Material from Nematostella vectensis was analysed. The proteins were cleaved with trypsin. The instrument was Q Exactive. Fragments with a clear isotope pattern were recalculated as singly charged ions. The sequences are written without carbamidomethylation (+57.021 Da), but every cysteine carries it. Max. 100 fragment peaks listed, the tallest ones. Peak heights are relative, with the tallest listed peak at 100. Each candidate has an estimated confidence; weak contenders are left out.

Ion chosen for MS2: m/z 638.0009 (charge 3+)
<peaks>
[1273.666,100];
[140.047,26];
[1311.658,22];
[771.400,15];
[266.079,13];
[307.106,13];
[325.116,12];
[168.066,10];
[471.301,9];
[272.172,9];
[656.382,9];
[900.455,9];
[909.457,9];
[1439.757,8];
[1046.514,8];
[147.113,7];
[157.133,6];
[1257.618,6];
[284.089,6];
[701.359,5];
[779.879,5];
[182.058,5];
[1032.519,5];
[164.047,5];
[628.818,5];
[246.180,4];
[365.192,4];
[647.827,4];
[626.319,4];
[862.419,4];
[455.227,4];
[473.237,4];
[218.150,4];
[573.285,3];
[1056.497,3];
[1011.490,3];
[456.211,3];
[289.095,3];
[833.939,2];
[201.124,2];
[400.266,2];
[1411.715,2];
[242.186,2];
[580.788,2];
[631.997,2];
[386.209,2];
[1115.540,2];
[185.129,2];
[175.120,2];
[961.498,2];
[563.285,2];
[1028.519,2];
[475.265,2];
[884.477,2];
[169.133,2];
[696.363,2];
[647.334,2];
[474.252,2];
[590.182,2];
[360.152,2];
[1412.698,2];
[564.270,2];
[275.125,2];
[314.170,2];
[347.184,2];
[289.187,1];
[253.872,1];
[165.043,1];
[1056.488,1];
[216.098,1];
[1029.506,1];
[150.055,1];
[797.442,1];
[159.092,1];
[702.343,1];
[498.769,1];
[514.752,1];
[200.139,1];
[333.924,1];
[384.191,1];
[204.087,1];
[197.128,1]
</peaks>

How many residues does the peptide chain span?
Length: 18 residues.

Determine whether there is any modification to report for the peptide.
No.

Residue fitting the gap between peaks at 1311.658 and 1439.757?
The peaks are 128.099 apart, matching lysine (K) with residue mass 128.095.

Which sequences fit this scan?
1. SGTNLKPVSQEDGQAKPR (confidence 99%)

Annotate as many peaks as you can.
{"y1": 175.120, "y2": 272.172, "b4": 360.152, "y7++": 386.209, "y3": 400.266, "b5-H2O": 455.227, "b5-NH3": 456.211, "y4": 471.301, "b5": 473.237, "y9++": 514.752, "b12++": 628.818, "precursor-H2O+++": 631.997, "y12-H2O++": 647.334, "y12-NH3++": 647.827, "y6": 656.382, "y7": 771.400, "b8": 797.442, "y15++": 833.939, "b9": 884.477, "y8": 900.455, "y9-NH3": 1011.490, "y9": 1028.519, "y10": 1115.540, "y12": 1311.658, "y13": 1439.757}

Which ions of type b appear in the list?
b4, b5, b8, b9 and b12.

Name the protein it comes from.
Wiskott-Aldrich syndrome protein (NEMVEDRAFT_v1g241376, A7RXK9), residues 472 to 489.

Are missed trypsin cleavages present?
Count: 0.

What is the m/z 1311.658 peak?
Assignment for m/z 1311.658: y12, i.e. the last 12 residues (PVSQEDGQAKPR), charge 1+.